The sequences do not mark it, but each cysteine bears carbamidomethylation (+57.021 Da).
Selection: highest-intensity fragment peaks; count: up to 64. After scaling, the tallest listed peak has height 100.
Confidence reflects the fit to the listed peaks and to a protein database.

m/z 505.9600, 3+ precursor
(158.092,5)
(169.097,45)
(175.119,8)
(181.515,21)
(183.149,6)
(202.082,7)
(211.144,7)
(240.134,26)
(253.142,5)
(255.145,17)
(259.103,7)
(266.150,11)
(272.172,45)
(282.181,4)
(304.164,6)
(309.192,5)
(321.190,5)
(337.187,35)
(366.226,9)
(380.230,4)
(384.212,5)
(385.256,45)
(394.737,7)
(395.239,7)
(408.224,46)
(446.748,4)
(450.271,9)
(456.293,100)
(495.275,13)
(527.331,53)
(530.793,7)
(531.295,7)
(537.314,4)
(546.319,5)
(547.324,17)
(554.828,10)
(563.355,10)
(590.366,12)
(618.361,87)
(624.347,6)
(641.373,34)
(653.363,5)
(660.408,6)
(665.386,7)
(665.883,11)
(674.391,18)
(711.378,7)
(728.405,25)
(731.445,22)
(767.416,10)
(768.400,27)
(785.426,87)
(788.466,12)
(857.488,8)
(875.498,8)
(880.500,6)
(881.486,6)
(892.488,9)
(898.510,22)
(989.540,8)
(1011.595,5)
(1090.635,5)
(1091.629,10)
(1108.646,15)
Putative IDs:
1. APPAAPLLGSNAALPR - fairly confident
Modified residues: none; Chemical formula: C68H114N20O19; Monoisotopic mass: 1514.8569 Da; Explained intensity: 90%; Cleavages seen: 14 of 15; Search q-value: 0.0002; Taxon: Chlamydomonas reinhardtii; Neutral mass: 1514.858 Da; Order not shown by the fragments: A1-P2
Labelled peaks: {"158.092": "y1-NH3", "169.097": "b2", "175.119": "y1", "183.149": "internal PL-CO", "202.082": "internal SN", "211.144": "internal PL", "240.134": "internal PAA", "255.145": "y2-NH3", "259.103": "internal GSN", "266.150": "b3", "272.172": "y2", "282.181": "internal APL", "309.192": "a4", "321.190": "y6++", "337.187": "b4", "380.230": "a5", "384.212": "y8-H2O++", "385.256": "y3", "408.224": "b5", "450.271": "internal PAAPL", "456.293": "y4", "527.331": "y5", "546.319": "y11-NH3++", "547.324": "internal PPAAPL", "554.828": "y11++", "563.355": "internal PAAPLL", "590.366": "a7", "618.361": "b7", "624.347": "y6-NH3", "641.373": "y6", "665.386": "y14-H2O++", "665.883": "y14-NH3++", "674.391": "y14++", "711.378": "y7-NH3", "728.405": "y7", "731.445": "b8", "767.416": "y8-H2O", "768.400": "y8-NH3", "785.426": "y8", "788.466": "b9", "857.488": "b10-H2O", "875.498": "b10", "880.500": "y9-H2O", "881.486": "y9-NH3", "898.510": "y9", "989.540": "b11", "1011.595": "y10", "1090.635": "y11-H2O", "1091.629": "y11-NH3", "1108.646": "y11"}

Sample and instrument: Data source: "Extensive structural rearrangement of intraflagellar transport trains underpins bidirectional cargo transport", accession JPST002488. Source species: Chlamydomonas reinhardtii. Sample details: strain: CC-4422 (dhc1b-3, mt+); genotype: dhc1b-3 temperature-sensitive dynein-2 heavy chain mutant; material: cilia; treatment: 34 °C for 10 hours, in situ DSSO cross-linking; medium: Tris-acetate-phosphate (TAP); extract: DSSO cross-linked peptides, size exclusion chromatography fraction; fraction: SEC C4. enzyme=trypsin. Source instrument: Orbitrap Eclipse.